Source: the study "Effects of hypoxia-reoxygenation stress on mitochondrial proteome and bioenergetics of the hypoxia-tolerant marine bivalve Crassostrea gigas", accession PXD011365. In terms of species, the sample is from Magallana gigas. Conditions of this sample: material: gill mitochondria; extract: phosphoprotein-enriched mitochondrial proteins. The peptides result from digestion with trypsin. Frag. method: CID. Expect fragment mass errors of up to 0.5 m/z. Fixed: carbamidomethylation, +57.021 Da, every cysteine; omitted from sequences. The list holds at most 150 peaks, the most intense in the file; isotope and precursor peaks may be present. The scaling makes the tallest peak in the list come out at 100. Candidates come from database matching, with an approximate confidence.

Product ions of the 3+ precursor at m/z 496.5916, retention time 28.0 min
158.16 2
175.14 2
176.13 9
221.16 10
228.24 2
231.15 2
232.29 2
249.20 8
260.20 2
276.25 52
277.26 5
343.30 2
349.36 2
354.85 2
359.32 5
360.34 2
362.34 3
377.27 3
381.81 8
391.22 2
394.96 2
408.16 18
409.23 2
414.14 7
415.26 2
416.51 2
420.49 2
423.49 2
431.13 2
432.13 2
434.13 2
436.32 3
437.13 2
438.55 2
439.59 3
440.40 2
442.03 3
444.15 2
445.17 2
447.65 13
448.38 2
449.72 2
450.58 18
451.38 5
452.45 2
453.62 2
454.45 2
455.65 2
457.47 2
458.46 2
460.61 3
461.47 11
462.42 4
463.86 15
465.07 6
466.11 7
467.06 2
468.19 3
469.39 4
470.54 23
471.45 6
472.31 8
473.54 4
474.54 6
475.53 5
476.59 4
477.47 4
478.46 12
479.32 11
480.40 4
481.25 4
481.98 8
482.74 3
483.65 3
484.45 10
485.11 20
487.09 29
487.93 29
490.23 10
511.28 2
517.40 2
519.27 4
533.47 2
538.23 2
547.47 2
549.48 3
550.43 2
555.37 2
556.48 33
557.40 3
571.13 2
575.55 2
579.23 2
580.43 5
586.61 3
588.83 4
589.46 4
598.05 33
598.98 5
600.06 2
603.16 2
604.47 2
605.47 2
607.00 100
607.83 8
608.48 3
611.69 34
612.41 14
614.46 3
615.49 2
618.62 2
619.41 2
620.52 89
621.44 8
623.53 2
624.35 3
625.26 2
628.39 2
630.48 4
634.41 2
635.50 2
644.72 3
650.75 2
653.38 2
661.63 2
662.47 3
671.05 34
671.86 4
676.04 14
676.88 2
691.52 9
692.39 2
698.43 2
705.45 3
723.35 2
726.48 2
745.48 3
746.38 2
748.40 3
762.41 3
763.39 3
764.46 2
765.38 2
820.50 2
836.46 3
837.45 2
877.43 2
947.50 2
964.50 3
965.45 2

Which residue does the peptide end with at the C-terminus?
Arginine [R].

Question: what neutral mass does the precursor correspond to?
1486.753 Da, i.e. (m/z − 1.00728) × 3.

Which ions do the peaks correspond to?
221.16 [a2], 249.20 [b2], 276.25 [y2], 377.27 [b3], 381.81 [y7++], 391.22 [y3], 447.65 [y12+++], 450.58 [y8++], 472.31 [b4-H2O], 485.11 [b9++], 490.23 [b4], 519.27 [y4], 556.48 [y10++], 589.46 [b5], 598.05 [b11-H2O++], 607.00 [b11++], 620.52 [y11++], 671.05 [y12++], 705.45 [y6], 726.48 [b6], 762.41 [y7]

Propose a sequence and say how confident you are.
FTQLVHGADKDTR 0.99

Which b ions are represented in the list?
b2, b3, b4, b5, b6, b9 and b11.

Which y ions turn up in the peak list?
y2, y3, y4, y6, y7, y8, y10, y11 and y12.

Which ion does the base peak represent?
That peak, m/z 607.00, is b11++: the first 11 residues (FTQLVHGADKD), charge 2+.

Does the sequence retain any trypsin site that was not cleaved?
It contains 1, located after K10.